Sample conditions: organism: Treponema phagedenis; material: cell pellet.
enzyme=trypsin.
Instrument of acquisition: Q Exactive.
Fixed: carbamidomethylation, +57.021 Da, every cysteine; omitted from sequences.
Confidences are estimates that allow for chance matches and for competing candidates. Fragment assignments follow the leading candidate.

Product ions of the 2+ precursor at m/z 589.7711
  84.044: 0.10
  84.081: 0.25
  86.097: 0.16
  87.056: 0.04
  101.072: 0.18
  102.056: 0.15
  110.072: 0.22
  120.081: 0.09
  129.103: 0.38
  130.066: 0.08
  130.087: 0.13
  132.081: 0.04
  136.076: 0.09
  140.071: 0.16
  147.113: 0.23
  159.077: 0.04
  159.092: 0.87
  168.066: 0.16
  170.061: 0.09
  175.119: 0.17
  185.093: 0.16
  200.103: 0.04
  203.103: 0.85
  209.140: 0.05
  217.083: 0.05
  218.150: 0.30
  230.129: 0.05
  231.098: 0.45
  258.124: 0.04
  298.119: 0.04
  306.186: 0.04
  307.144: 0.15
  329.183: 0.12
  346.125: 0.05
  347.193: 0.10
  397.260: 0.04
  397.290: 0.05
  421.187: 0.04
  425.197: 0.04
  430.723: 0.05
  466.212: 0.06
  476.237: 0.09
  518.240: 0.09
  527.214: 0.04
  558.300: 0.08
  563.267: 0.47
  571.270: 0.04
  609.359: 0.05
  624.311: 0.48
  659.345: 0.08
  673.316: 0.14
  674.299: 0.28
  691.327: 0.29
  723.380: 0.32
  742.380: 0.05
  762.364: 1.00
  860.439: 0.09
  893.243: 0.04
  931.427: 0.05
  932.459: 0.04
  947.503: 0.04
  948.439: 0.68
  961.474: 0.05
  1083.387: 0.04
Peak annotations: y1 +K at 147.113 | y2 +A at 218.150 | y3 +E at 347.193 | y4 +E at 476.237 | y5 +S at 563.267 | y6 +Q at 691.327 | y7 +A at 762.364 | y8 +W at 948.439 | b2 +TE at 231.098 | y1-H2O at 129.103 | y1-NH3 at 130.087 | y3-H2O at 329.183 | y6-H2O at 673.316 | y6-NH3 at 674.299 | y8-NH3^2 at 466.212 | a2 at 203.103 | int(AQ) at 200.103 | int(SE) at 217.083 | int(WA-CO) at 230.129 | int(WA) at 258.124 | int(SEE) at 346.125 | E-H2O immonium at 84.044 | K-NH3 immonium at 84.081 | Q immonium at 101.072 | E immonium at 102.056 | W immonium at 159.092
Suggested sequence: TEWAQSEEAK 99%
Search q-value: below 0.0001
Observed mass: 1177.528 Da